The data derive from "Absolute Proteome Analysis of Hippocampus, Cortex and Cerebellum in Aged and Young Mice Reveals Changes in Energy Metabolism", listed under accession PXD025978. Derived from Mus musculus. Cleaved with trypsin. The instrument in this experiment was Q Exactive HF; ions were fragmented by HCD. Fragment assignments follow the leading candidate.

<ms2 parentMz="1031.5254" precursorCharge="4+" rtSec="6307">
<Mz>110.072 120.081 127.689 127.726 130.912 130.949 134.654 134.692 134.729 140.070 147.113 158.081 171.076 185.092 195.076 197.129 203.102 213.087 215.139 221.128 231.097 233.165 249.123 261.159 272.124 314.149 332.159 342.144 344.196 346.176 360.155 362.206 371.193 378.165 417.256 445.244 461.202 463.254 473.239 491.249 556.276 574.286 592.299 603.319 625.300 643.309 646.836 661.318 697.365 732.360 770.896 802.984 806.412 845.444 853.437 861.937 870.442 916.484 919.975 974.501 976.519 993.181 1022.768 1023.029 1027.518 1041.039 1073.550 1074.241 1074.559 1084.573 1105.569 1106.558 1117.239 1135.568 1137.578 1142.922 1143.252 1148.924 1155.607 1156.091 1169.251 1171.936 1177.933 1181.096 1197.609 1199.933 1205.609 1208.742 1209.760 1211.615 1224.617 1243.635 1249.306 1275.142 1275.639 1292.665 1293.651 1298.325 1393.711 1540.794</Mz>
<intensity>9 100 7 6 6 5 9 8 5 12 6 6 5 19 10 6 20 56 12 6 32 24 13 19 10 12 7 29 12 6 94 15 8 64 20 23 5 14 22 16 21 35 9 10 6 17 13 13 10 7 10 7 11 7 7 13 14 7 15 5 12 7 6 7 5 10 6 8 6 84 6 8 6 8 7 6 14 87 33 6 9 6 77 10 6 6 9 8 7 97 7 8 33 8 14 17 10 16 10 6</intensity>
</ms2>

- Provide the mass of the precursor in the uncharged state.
  Result 4122.072 Da; calc: (m/z − 1.00728) × 4.

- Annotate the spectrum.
  147.11	y1 +K
417.26	y4 +RGG
603.32	y6 +AD
732.36	y7 +E
845.44	y8 +L
916.48	y9 +A
1084.57	y11 +PA
1155.61	y12 +A
1292.67	y13 +H
646.84	y13 2+
1393.71	y14 +T
697.37	y14 2+
1540.79	y15 +F
770.90	y15 2+
806.41	y16 2+ +A
870.44	y17 2+ +Q
919.98	y18 2+ +V
976.52	y19 2+ +L
1041.04	y20 2+ +E
853.44	y24 3+
1073.55	y29 3+
1148.92	y31 3+ +PE
1177.93	y32 3+ +S
1211.62	y33 3+ +T
1249.31	y34 3+ +L
1298.33	y35 3+ +F
231.10	b2 +ET
378.17	b3 +F
491.25	b4 +L
592.30	b5 +T
1275.64	y13-NH3
861.94	y17-NH3 2+
1197.61	y23-NH3 2+
213.09	b2-H2O
360.16	b3-H2O
473.24	b4-H2O
574.29	b5-H2O
661.32	b6-H2O
203.10	a2
463.25	a4
185.09	internal-SP
197.13	internal-LT-H2O
215.14	internal-LT
221.13	internal-TF-CO
233.17	internal-FL-CO
249.12	internal-TF
261.16	internal-FL
344.20	internal-TFL-H2O
362.21	internal-TFL
371.19	internal-QEL
110.07	imm(H)
120.08	imm(F)

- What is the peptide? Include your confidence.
  ETFLTSPEELYRVFTTQELVQAFTHAPAALEADRGGK (99%)

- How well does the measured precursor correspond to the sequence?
  Referenced to the computed m/z of 1031.5247, the error is +0.6 ppm.

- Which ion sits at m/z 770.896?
  m/z 770.896 = y15 2+; the last 15 residues (FTHAPAALEADRGGK), charge 2+.

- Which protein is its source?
  Activator of 90 kDa heat shock protein ATPase homolog 1 (Ahsa1, Q8BK64), residues 213 to 249.